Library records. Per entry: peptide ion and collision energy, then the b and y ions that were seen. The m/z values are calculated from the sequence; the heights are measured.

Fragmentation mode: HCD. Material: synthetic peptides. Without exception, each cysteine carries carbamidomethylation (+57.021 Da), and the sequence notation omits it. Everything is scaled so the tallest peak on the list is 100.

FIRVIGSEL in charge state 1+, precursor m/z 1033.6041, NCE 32
261.160 <39%> <b2>;
417.261 <85%> <b3>;
516.329 <27%> <b4>;
518.282 <21%> <y5>;
617.350 <8%> <y6>;
629.413 <23%> <b5>;
686.435 <15%> <b6>;
773.467 <34%> <b7>;
902.509 <100%> <b8>

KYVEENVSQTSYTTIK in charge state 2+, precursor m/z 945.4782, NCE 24
147.113 <17%> <y1>;
260.197 <13%> <y2>;
292.166 <13%> <b2>;
361.245 <17%> <y3>;
391.234 <30%> <b3>;
462.292 <22%> <y4>;
520.277 <17%> <b4>;
625.356 <13%> <y5>;
649.319 <22%> <b5>;
712.388 <17%> <y6>;
714.836 <4%> <b12²⁺>;
763.362 <17%> <b6>;
813.435 <22%> <y7>;
862.430 <52%> <b7>;
872.425 <9%> <b15²⁺>;
881.431 <22%> <y15²⁺>;
941.494 <26%> <y8>;
949.463 <13%> <b8>;
1028.526 <100%> <y9>;
1077.521 <9%> <b9>;
1127.594 <22%> <y10>;
1178.569 <9%> <b10>;
1241.637 <35%> <y11>;
1265.601 <9%> <b11>;
1370.680 <30%> <y12>;
1428.664 <4%> <b12>;
1499.722 <35%> <y13>;
1529.712 <13%> <b13>;
1598.791 <30%> <y14>;
1630.760 <9%> <b14>;
1743.844 <9%> <b15>;
1761.854 <13%> <y15>

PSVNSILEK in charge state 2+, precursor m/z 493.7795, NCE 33
147.113 <36%> <y1>;
185.092 <53%> <b2>;
276.155 <24%> <y2>;
284.160 <8%> <b3>;
389.239 <31%> <y3>;
398.203 <10%> <b4>;
445.253 <2%> <y8²⁺>;
485.235 <11%> <b5>;
502.324 <7%> <y4>;
589.356 <17%> <y5>;
598.320 <8%> <b6>;
703.398 <45%> <y6>;
711.404 <3%> <b7>;
802.467 <49%> <y7>;
840.446 <1%> <b8>;
889.499 <100%> <y8>

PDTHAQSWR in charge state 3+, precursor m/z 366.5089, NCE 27
175.119 <22%> <y1>;
213.087 <9%> <b2>;
226.100 <39%> <b4²⁺>;
261.619 <8%> <b5²⁺>;
288.648 <2%> <y4²⁺>;
314.135 <4%> <b3>;
324.167 <3%> <y5²⁺>;
325.648 <11%> <b6²⁺>;
361.198 <10%> <y2>;
392.696 <90%> <y6²⁺>;
443.220 <42%> <y7²⁺>;
448.230 <77%> <y3>;
451.194 <25%> <b4>;
500.733 <100%> <y8²⁺>;
522.231 <8%> <b5>;
576.289 <72%> <y4>;
647.326 <100%> <y5>;
784.385 <12%> <y6>

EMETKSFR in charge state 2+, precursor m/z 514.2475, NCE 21
175.119 <13%> <y1>;
261.090 <43%> <b2>;
319.685 <24%> <y5²⁺>;
322.187 <12%> <y2>;
384.206 <64%> <y6²⁺>;
390.133 <24%> <b3>;
409.219 <62%> <y3>;
449.726 <100%> <y7²⁺>;
491.181 <10%> <b4>;
537.314 <42%> <y4>;
638.362 <84%> <y5>;
767.405 <75%> <y6>

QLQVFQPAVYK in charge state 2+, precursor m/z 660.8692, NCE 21
147.113 <8%> <y1>;
242.150 <41%> <b2>;
310.176 <40%> <y2>;
370.208 <27%> <b3>;
409.245 <6%> <y3>;
426.734 <2%> <y7²⁺>;
469.277 <21%> <b4>;
476.269 <2%> <y8²⁺>;
480.282 <2%> <y4>;
540.298 <15%> <y9²⁺>;
577.334 <77%> <y5>;
596.840 <5%> <y10²⁺>;
616.345 <9%> <b5>;
705.393 <42%> <y6>;
744.404 <8%> <b6>;
852.461 <100%> <y7>;
912.494 <1%> <b8>;
951.530 <45%> <y8>;
1011.562 <7%> <b9>;
1079.588 <45%> <y9>;
1174.625 <1%> <b10>;
1192.672 <2%> <y10>

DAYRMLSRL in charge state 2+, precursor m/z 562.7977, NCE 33
132.102 <3%> <y1>;
187.071 <8%> <b2>;
375.235 <11%> <y3>;
469.766 <3%> <y7²⁺>;
488.319 <8%> <y4>;
497.250 <21%> <b8²⁺>;
505.284 <100%> <y8²⁺>;
619.360 <26%> <y5>;
637.276 <5%> <b5>;
750.360 <11%> <b6>;
837.392 <8%> <b7>